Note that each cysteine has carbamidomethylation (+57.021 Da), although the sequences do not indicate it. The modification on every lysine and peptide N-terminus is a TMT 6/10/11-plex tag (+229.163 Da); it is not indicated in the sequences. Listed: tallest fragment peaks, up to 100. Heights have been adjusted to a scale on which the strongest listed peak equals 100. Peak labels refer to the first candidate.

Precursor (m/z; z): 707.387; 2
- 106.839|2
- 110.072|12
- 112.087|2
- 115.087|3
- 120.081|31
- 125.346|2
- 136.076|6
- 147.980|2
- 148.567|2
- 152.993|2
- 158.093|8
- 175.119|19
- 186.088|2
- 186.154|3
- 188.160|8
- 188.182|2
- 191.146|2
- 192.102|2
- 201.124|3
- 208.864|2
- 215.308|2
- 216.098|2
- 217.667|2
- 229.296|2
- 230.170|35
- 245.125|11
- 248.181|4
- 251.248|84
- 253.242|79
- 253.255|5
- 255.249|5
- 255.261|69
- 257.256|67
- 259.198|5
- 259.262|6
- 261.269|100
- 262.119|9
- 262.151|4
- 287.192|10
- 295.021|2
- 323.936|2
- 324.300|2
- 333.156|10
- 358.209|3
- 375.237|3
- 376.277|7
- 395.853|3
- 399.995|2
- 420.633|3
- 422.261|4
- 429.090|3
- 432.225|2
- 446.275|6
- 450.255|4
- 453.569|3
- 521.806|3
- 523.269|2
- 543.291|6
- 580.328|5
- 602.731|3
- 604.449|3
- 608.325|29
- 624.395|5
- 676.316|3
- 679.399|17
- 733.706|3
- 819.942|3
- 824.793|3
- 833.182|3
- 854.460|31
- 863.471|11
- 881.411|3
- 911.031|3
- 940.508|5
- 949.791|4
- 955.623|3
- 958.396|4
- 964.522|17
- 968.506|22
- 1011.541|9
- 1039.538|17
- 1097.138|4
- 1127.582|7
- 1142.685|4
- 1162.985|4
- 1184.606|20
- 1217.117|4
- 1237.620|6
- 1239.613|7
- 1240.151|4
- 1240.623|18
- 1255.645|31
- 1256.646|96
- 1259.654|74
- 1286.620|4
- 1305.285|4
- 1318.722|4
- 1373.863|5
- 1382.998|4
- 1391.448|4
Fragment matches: y1 at 175.119 | y2 at 262.151 | y3 at 375.237 | y4 at 446.275 | y8 at 863.471 | y9 at 964.522 | y10 at 1127.582 | b1 at 287.192 | b2 at 450.255 | b4 at 608.325 | b6 at 854.460 | b7 at 968.506 | b8 at 1039.538 | y1-NH3 at 158.093 | y2-NH3 at 245.125 | y3-NH3 at 358.209 | y5-NH3 at 543.291 | a1 at 259.198 | a2 at 422.261 | a4 at 580.328 | a7 at 940.508 | a8 at 1011.541 | internal FNA at 333.156 | internal VFNA at 432.225 | imm. R-NH3 at 112.087 | imm. F at 120.081 | imm. Y at 136.076 | intact tag at 230.170
Peptide matches:
  GYTGVFNAISR | 99%
Formula: C61[13C]4H101N16[15N]O18 | Calculated mass: 1412.7615 Da | Intensity explained: 27% | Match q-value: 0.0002 | Source protein: Solute carrier family 25 (Mitochondrial oxoglutarate transporter), member 11 (MGAL_10B026919, A0A8B6HFA9) | Position in protein: 59-69 | Taxon: Mytilus galloprovincialis | Order taken from the database: V5-F6

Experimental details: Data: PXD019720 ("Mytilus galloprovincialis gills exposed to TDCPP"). Taxon: Mytilus galloprovincialis. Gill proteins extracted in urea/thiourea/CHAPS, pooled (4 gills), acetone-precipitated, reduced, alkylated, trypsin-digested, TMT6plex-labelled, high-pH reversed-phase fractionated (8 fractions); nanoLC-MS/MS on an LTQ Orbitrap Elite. Experimental condition: run type: fraction series; material: gills; mixed conditions: control, solvent control (acetone) and TDCPP 10 µg/L at 7 and 28 days; extract: high pH reversed-phase peptide fraction; fraction: fraction 7. Digestion enzyme: trypsin. Note that the instrument was LTQ Orbitrap Elite.